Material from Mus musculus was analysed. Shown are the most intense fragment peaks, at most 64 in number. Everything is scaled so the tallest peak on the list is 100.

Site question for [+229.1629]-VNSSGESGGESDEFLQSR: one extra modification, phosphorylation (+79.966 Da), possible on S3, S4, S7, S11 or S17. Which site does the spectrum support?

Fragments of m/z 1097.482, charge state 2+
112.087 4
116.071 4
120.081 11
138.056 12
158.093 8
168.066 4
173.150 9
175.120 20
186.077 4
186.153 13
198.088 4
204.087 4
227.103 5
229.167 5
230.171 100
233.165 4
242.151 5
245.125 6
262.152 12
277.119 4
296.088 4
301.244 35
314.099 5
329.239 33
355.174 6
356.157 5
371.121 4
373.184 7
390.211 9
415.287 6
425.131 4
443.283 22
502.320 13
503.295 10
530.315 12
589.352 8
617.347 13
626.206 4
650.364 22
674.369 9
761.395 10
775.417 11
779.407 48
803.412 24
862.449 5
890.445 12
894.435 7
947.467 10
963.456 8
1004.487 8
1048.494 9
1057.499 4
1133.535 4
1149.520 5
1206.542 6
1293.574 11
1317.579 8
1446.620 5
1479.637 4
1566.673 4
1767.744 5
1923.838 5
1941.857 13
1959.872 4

It is on S11, making the peptide [+229.1629]-VNSSGESGGES[+79.9663]DEFLQSR. The evidence from b_7+ at 890.445, b_8+ at 947.467 and b_9+ at 1004.487 fits S11 and not S7. The observation of y_2+ at 262.152, y_5+ at 650.364 and y_6+ at 779.407 is consistent with S11 and inconsistent with S17. Fits S11, not S4: b_4+ at 617.347, b_6+ at 803.412 and b_7+ at 890.445.

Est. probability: 99%
Peak annotations: 230.171 -> tag ion, 779.407 -> y_6+, 301.244 -> a_1+, 329.239 -> b_1+, 803.412 -> b_6+, 443.283 -> b_2+, 650.364 -> y_5+, 175.120 -> y_1+, 502.320 -> a_3+, 617.347 -> b_4+, 530.315 -> b_3+, 890.445 -> b_7+, 262.152 -> y_2+, 775.417 -> a_6+, 120.081 -> F immonium, 1293.574 -> y_12-H3PO4+, 503.295 -> y_4+, 761.395 -> y_6-H2O+, 947.467 -> b_8+, 390.211 -> y_3+, 674.369 -> b_5+, 1048.494 -> p-H3PO4++, 158.093 -> y_1-NH3+, 1317.579 -> b_12-H3PO4+, 1004.487 -> b_9+, 963.456 -> y_8-H3PO4+, 589.352 -> a_4+, 373.184 -> y_3-NH3+, 894.435 -> y_7+, 415.287 -> a_2+, 1206.542 -> y_11-H3PO4+, 245.125 -> y_2-NH3+, 1446.620 -> b_13-H3PO4+, 242.151 -> LQ internal, 862.449 -> a_7+, 1767.744 -> y_17-H3PO4+, 1149.520 -> y_10-H3PO4+, 112.087 -> R-NH3 immonium, 1479.637 -> y_14-H3PO4+, 1133.535 -> b_10+, 277.119 -> EF internal, 1566.673 -> y_15-H3PO4+